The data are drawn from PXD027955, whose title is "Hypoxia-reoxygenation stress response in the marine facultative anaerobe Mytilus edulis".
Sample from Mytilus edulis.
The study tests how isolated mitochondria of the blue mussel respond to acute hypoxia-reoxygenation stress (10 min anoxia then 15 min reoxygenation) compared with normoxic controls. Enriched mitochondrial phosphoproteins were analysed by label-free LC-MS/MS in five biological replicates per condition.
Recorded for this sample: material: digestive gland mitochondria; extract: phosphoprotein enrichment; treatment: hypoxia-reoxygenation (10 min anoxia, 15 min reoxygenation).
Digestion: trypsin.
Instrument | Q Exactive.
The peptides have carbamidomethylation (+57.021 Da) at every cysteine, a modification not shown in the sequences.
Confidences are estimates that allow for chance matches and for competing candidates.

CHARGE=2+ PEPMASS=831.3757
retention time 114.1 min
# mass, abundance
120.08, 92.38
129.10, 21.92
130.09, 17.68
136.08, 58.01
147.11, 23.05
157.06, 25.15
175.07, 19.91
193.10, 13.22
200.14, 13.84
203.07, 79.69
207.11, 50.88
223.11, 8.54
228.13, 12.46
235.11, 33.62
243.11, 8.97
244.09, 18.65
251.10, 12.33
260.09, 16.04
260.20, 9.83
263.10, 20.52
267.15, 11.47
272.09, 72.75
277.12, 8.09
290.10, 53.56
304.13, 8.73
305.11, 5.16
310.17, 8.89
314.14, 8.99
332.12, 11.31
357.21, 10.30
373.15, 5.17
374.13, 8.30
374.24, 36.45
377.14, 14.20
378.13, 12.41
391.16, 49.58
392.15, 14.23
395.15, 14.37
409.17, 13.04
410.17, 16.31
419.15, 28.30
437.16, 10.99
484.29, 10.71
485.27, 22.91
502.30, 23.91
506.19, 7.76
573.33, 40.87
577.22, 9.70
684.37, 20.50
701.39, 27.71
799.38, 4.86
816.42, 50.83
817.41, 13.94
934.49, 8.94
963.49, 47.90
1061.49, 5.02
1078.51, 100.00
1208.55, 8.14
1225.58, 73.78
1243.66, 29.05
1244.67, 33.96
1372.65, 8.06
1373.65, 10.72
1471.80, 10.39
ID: SDSFFDFDQAQNIK - high, 99%
Modified residues: none; Elemental formula: C74H104N18O26; Error: -0.0 ppm; Share of listed intensity explained: 77%; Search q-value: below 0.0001; Precursor neutral mass: 1660.737 Da
Annotated peaks:
1078.51: y9
120.08: Imm-F
203.07: b2
1225.58: y10
272.09: b3-H2O
290.10: b3
207.11: internal SF-CO
816.42: y7
391.16: internal FDQ
963.49: y8
573.33: y5
374.24: y3
235.11: internal SF
419.15: b4-H2O
701.39: y6
502.30: y4
147.11: y1
485.27: y4-NH3
129.10: y1-H2O
263.10: internal FD
684.37: y6-NH3
175.07: a2
244.09: internal DQ
130.09: y1-NH3
410.17: internal FFD
200.14: internal NI-CO
409.17: a4
228.13: internal NI
378.13: internal DFD
437.16: b4
1373.65: y11 isotope
484.29: y4-H2O
357.21: y3-NH3
260.20: y2
314.14: internal AQN
243.11: internal QN
1208.55: y10-NH3
1372.65: y11
506.19: internal DFDQ
1061.49: y9-NH3